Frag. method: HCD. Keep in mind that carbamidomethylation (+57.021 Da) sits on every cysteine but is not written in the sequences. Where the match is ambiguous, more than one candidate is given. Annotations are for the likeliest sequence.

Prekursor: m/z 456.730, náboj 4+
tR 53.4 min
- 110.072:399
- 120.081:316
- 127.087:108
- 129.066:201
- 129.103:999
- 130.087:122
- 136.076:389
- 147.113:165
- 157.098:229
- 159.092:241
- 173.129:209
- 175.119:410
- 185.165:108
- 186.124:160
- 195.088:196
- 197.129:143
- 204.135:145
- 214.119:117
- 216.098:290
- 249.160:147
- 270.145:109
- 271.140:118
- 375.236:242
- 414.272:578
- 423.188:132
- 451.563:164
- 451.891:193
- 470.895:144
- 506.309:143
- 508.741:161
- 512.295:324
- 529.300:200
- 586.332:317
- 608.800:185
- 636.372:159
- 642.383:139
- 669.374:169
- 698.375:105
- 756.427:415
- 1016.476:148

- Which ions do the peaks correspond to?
  m/z 110.072: imm. H
m/z 159.092: imm. W
m/z 175.119: y1
m/z 216.098: b2
m/z 375.236: y3
m/z 451.891: y11 3+
m/z 470.895: y12 3+
m/z 508.741: y8 2+
m/z 512.295: y4
m/z 608.800: y10 2+
m/z 698.375: y5
m/z 1016.476: y8

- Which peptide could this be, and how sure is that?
  TNVVGHSLGCTWHSLR (confidence 0.99)

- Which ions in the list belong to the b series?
  b2.